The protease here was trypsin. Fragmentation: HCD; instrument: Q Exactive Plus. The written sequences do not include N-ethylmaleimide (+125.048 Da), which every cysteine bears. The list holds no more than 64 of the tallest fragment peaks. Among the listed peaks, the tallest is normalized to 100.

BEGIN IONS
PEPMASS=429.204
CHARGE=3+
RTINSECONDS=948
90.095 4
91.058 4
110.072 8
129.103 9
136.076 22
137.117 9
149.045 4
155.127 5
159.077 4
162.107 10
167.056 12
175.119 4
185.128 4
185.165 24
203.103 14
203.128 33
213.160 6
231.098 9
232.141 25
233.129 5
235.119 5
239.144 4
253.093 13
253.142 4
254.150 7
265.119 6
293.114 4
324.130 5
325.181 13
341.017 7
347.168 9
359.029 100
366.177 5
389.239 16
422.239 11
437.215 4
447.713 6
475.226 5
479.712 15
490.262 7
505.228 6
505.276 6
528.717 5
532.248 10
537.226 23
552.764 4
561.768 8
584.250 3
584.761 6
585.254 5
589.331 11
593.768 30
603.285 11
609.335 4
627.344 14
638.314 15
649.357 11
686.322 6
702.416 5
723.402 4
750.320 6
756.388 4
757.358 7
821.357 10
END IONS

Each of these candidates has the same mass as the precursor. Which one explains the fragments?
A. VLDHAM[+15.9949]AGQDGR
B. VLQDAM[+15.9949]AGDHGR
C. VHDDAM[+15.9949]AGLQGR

A (VLDHAM[+15.9949]AGQDGR). Per candidate, the matched b and y ions number 13 for A, 5 for B and 3 for C.

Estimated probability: 0.99
Assigned peaks: imm(H) = 110.072, y1 = 175.119, a2 = 185.165, b2 = 213.160, y2 = 232.141, b4^2 = 233.129, internal DHA = 324.130, y3 = 347.168, internal LDH = 366.177, internal LDHA = 437.215, y9-CH4SO^2 = 447.713, y4 = 475.226, y9^2 = 479.712, y10-CH4SO^2 = 505.228, y10-NH3^2 = 528.717, y5 = 532.248, y10^2 = 537.226, y11-CH4SO^2 = 561.768, y11-H2O^2 = 584.761, y11-NH3^2 = 585.254, y11^2 = 593.768, y6 = 603.285, y7-CH4SO = 686.322, y7 = 750.320, y8-CH4SO = 757.358, y8 = 821.357